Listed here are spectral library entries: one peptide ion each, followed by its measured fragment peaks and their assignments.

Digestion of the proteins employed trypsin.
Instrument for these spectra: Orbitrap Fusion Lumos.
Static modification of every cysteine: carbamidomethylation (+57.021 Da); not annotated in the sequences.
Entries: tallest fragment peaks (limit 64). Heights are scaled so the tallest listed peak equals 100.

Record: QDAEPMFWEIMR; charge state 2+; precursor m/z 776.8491
101.070 <4> [a1+]
102.055 <6> [E immonium]
120.080 <1> [F immonium]
153.102 <2>
175.119 <5> [y1+]
178.213 <2>
181.059 <3>
198.086 <4>
199.070 <1>
201.088 <5> [int AE]
201.103 <5> [int PM-CO]
212.103 <2>
216.098 <2> [a2+]
216.400 <1>
226.082 <9> [b2-H2O+]
227.065 <5> [b2-NH3+]
229.100 <3> [int PM]
244.092 <12> [b2+]
252.098 <3>
270.107 <2>
279.109 <1>
280.093 <1>
289.131 <1> [y2-NH3+]
297.119 <7> [b3-H2O+]
298.100 <6> [b3-NH3+]
306.159 <3> [y2+]
315.129 <10> [b3+]
334.153 <2> [int FW]
340.132 <2>
376.167 <3> [int PMF]
377.396 <1>
398.166 <6>
402.216 <1> [y3-NH3+]
419.243 <5> [y3+]
426.161 <11> [b4-H2O+]
427.153 <2>
428.782 <1>
444.172 <2> [b4+]
461.778 <1>
479.022 <1>
524.198 <3> [b5-NH3+]
548.284 <6> [y4+]
555.268 <2> [y8++]
567.331 <1>
596.361 <1>
691.289 <5> [int PMFWE]
724.428 <1>
734.366 <14> [y5+]
759.354 <1>
804.353 <1>
822.478 <3>
823.485 <3>
881.430 <19> [y6+]
894.560 <2>
922.543 <3>
923.560 <1>
1012.468 <11> [y7+]
1092.502 <2> [y8-NH3+]
1109.523 <100> [y8+]
1220.576 <2>
1238.563 <7> [y9+]
1309.605 <13> [y10+]
1425.640 <2>
1534.674 <10>
Certainty: almost certain

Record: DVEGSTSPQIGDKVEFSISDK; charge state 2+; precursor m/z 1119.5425
129.102 <4> [y1-H2O+]
130.086 <3> [y1-NH3+]
147.113 <5> [y1+]
171.076 <2>
173.128 <3> [int SI-CO]
175.119 <7>
183.149 <2>
187.108 <10> [a2+]
201.123 <4> [int SI]
215.102 <8> [b2+]
226.118 <9> [int PQ]
229.119 <2> [int VE]
255.145 <6>
262.140 <5> [y2+]
272.171 <100>
313.151 <2> [int SPQ]
314.131 <3>
339.202 <3> [int PQI]
341.183 <4>
344.143 <3> [b3+]
349.171 <16> [y3+]
351.201 <2>
401.167 <5> [b4+]
422.237 <3>
431.138 <3>
443.174 <2>
462.255 <3> [y4+]
470.185 <2> [b5-H2O+]
488.197 <2> [b5+]
499.250 <2>
502.177 <4>
511.250 <4> [int PQIGD]
517.262 <18>
549.287 <8> [y5+]
551.320 <4>
553.222 <3>
571.229 <2> [b6-H2O+]
590.326 <2>
616.330 <2>
622.354 <3>
639.345 <3> [int PQIGDK]
640.247 <3>
658.266 <3> [b7-H2O+]
696.357 <7> [y6+]
698.305 <3>
790.436 <3>
797.373 <7>
815.388 <5>
825.404 <11> [y7+]
867.458 <4>
924.466 <5> [y8+]
1014.515 <5>
1052.555 <8> [y9+]
1101.559 <3>
1167.588 <3> [y10+]
1202.548 <2>
1214.635 <2>
1224.606 <17> [y11+]
1331.642 <14>
1337.692 <6> [y12+]
1562.804 <32> [y14+]
1649.848 <3> [y15+]
1750.881 <6> [y16+]
2023.975 <2> [y19+]
Certainty: almost certain

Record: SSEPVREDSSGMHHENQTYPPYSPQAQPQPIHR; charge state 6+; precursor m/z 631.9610
101.071 <8> [Q immonium]
102.055 <8> [E immonium]
110.071 <9> [H immonium]
115.087 <9>
129.066 <5>
136.076 <60> [Y immonium]
147.076 <9> [a2+]
156.076 <5>
157.061 <8> [b2-H2O+]
175.071 <9> [b2+]
175.118 <10> [y1+]
226.118 <20> [int PQ]
233.128 <6>
286.102 <7> [b3-H2O+]
297.155 <7> [int PQA]
312.177 <5> [y2+]
348.156 <5> [int PYS]
358.177 <7> [int YPP]
370.210 <4>
387.132 <7>
425.211 <9> [int PQAQ]
445.207 <14> [int PPYS]
505.290 <5> [y4-NH3+]
522.314 <53> [y4+]
548.238 <5>
559.290 <6>
615.279 <5>
627.273 <5>
670.307 <13>
738.817 <7>
741.352 <10>
747.427 <84> [y6+]
759.364 <13>
759.892 <10> [y13++]
799.913 <5> [y14-NH3++]
844.359 <11>
869.421 <13>
875.485 <12> [y7+]
900.388 <7>
934.906 <5>
946.531 <11> [y8+]
947.520 <6>
983.425 <4>
1171.636 <42> [y10+]
1258.672 <10> [y11+]
1399.574 <4> [b13+]
1536.648 <5> [b14+]
1604.682 <17>
1615.831 <67> [y14+]
1665.694 <13> [b15+]
1687.725 <16>
1779.726 <29> [b16+]
1781.731 <4>
1796.761 <11>
1798.752 <6>
1880.785 <7>
1907.793 <39> [b17+]
1963.829 <11>
1972.814 <15>
1972.831 <7>
1990.824 <100> [b18-H2O+]
2008.832 <8> [b18+]
2154.889 <7> [b19-NH3+]
2171.901 <9> [b19+]
Certainty: almost certain

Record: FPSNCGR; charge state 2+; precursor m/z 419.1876
102.055 <5>
110.071 <3>
112.087 <2> [R-NH3 immonium]
114.102 <3>
115.086 <3>
116.071 <4>
120.081 <21> [F immonium]
127.086 <1>
129.102 <11>
129.113 <1> [R immonium]
130.086 <5>
130.097 <2>
147.112 <8>
155.118 <3>
157.096 <2>
157.109 <2> [y1-H2O+]
158.093 <6> [y1-NH3+]
175.119 <100> [y1+]
178.191 <1>
185.072 <1>
212.139 <3>
217.133 <13> [a2+]
219.116 <3>
231.113 <2>
232.140 <2> [y2+]
242.129 <2>
245.127 <8> [b2+]
255.145 <17>
260.197 <3>
262.156 <2>
272.172 <5>
286.103 <2>
298.191 <2>
304.113 <3>
305.160 <4>
311.171 <2>
328.185 <2>
357.187 <4>
357.239 <5>
359.206 <2>
366.191 <3>
383.219 <16>
384.204 <2>
385.185 <4>
401.229 <12>
402.212 <23>
407.265 <2>
410.229 <2>
411.221 <3>
415.177 <2>
451.184 <3>
458.243 <1>
474.273 <2>
496.236 <2>
506.216 <5> [y4+]
561.317 <1>
587.293 <2>
593.243 <18> [y5+]
603.320 <2>
623.337 <2>
672.346 <1>
690.294 <7> [y6+]
710.367 <10>
715.352 <1>
Certainty: highly likely

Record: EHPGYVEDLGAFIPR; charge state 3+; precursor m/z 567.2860
101.071 <2> [int GA-CO]
102.054 <6> [a1+]
110.071 <4> [H immonium]
120.081 <12> [F immonium]
129.065 <2> [int GA]
129.102 <2>
136.075 <4> [Y immonium]
147.112 <3>
155.081 <3> [int PG]
159.092 <2>
175.119 <8> [y1+]
185.163 <2>
191.118 <2>
201.123 <7> [int VE-CO]
221.104 <2>
227.065 <5> [int ED-H2O]
229.118 <3> [int VE]
233.165 <5> [int FI-CO]
245.076 <6> [int ED]
249.097 <4> [b2-H2O+]
250.079 <2>
255.144 <12> [y2-NH3+]
261.160 <2> [int FI]
267.108 <9> [b2+]
272.171 <29> [y2+]
276.134 <5> [int GAF]
290.150 <2>
318.143 <8> [int PGY]
328.665 <2>
344.144 <3> [int VED]
352.147 <3>
355.140 <2>
367.196 <3>
380.133 <4>
385.256 <15> [y3+]
389.216 <7> [int LGAF]
409.171 <3>
417.210 <6> [int PGYV]
532.323 <42> [y4+]
539.208 <5>
546.259 <4> [int PGYVE]
550.233 <3>
556.259 <2>
584.245 <15> [b5+]
603.360 <24> [y5+]
654.379 <2>
655.312 <2>
660.382 <100> [y6+]
661.278 <27> [int PGYVED]
665.302 <4> [b6-H2O+]
683.313 <14> [b6+]
773.465 <7> [y7+]
794.345 <3> [b7-H2O+]
812.355 <8> [b7+]
888.488 <8> [y8+]
909.369 <16> [b8-H2O+]
927.375 <6>
927.383 <36> [b8+]
1040.475 <2> [b9+]
1079.468 <2> [b10-H2O+]
1097.483 <4> [b10+]
1098.503 <2>
1150.497 <2>
1168.537 <2>
Certainty: almost certain

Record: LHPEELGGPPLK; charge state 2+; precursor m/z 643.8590
110.071 <8> [H immonium]
129.102 <1> [y1-H2O+]
130.086 <1> [y1-NH3+]
136.075 <1>
143.117 <1>
147.113 <2> [y1+]
166.061 <18>
178.133 <4>
199.107 <1> [int PE-CO]
207.160 <1>
223.155 <15> [a2+]
227.102 <2> [int PE]
234.123 <19>
235.122 <2>
251.150 <53> [b2+]
326.208 <1>
356.145 <1> [int PEE]
357.249 <1> [y3+]
373.206 <3>
374.210 <3>
436.290 <2> [y4-H2O+]
454.301 <15> [y4+]
511.322 <5> [y5+]
568.343 <8> [y6+]
583.274 <1> [int PEELGG]
680.323 <1>
681.431 <5> [y7+]
810.473 <6> [y8+]
833.415 <3> [b8+]
862.466 <2>
890.461 <3>
939.517 <5> [y9+]
1018.552 <2> [y10-H2O+]
1036.565 <100> [y10+]
1155.610 <4> [y11-H2O+]
1173.627 <7> [y11+]
1286.730 <3>
Certainty: almost certain